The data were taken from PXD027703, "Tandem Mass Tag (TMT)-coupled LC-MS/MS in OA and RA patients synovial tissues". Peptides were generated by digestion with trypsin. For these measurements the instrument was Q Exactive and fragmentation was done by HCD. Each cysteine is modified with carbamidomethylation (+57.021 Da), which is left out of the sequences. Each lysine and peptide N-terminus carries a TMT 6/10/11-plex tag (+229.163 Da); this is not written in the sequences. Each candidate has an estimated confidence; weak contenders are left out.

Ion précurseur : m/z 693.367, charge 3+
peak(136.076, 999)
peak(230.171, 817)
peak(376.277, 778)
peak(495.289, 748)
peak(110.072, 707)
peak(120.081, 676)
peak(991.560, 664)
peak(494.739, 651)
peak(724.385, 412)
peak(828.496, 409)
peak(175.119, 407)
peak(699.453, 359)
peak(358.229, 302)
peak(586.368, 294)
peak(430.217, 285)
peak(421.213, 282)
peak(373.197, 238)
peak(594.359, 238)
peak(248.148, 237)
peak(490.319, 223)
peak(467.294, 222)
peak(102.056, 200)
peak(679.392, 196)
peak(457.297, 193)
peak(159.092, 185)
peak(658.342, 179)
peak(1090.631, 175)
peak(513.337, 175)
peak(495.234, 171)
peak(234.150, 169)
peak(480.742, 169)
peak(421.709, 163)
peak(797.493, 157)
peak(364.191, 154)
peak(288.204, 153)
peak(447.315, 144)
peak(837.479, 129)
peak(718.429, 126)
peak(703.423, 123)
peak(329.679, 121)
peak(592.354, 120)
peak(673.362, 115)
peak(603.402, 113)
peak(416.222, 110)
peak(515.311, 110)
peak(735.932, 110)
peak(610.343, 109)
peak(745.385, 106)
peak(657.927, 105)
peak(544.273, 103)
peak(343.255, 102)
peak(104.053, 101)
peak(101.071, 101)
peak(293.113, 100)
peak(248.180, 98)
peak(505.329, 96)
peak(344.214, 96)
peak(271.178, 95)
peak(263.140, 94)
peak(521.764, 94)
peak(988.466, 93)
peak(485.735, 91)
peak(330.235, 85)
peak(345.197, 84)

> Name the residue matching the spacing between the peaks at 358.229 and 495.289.
The peaks are 137.060 apart, matching histidine (H) with residue mass 137.059.

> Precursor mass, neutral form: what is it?
Applying (m/z − 1.00728) × 3 yields 2077.079 Da.

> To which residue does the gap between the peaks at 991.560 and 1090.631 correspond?
Difference 99.071, in line with valine (V) (residue mass 99.068).

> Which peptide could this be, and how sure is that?
#1 GAHYSNEVYELAQVLR (prob. 99%)

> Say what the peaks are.
y1 175.119 | y2 288.204 | y5 586.368 | y6 699.453 | y7 828.496 | y8 991.560 | y9 1090.631 | y10²⁺ 610.343 | b2 358.229 | b3 495.289 | b3²⁺ 248.148 | b4²⁺ 329.679 | b5 745.385 | b5²⁺ 373.197 | b6²⁺ 430.217 | b7 988.466 | b7²⁺ 494.739 | b8²⁺ 544.273 | y2-NH3 271.178 | b5-H2O²⁺ 364.191 | b6-H2O²⁺ 421.213 | b6-NH3²⁺ 421.709 | b7-H2O²⁺ 485.735 | a2 330.235 | a3 467.294 | internal-VY 263.140 | internal-YE 293.113 | imm(Q) 101.071 | imm(E) 102.056 | imm(H) 110.072 | imm(Y) 136.076 | whole tag 230.171

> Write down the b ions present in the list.
b2, b3, b4, b5, b6, b7 and b8.